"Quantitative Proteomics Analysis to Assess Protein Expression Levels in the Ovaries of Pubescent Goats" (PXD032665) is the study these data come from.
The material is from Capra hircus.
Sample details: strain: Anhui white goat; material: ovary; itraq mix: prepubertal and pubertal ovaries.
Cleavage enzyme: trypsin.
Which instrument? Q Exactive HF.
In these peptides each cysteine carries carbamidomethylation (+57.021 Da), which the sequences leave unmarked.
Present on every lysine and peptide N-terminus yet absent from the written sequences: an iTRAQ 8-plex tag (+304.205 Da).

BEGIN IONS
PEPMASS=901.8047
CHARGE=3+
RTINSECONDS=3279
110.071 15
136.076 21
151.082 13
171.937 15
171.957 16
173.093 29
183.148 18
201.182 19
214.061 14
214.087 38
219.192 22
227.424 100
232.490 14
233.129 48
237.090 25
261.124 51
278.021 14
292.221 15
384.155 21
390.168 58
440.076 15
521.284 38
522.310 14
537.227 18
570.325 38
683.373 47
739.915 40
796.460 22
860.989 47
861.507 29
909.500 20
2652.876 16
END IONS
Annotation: 136.076 immonium Y, 173.093 y2-64, 237.090 y2, 384.155 y3, 521.284 b2, 537.227 internal PYEF, 570.325 b5^2+, 683.373 b7^2+, 739.915 b8^2+, 796.460 b9^2+, 860.989 b10^2+, 909.500 b11^2+
Proposed sequence: TN(deam)GKEPELLEPIPYEFM(ox)A (weak, 50%) / TN(deam)GKEPELLEPLPYEFM(ox)A (weak, 50%)
Observed mass: 2702.392 Da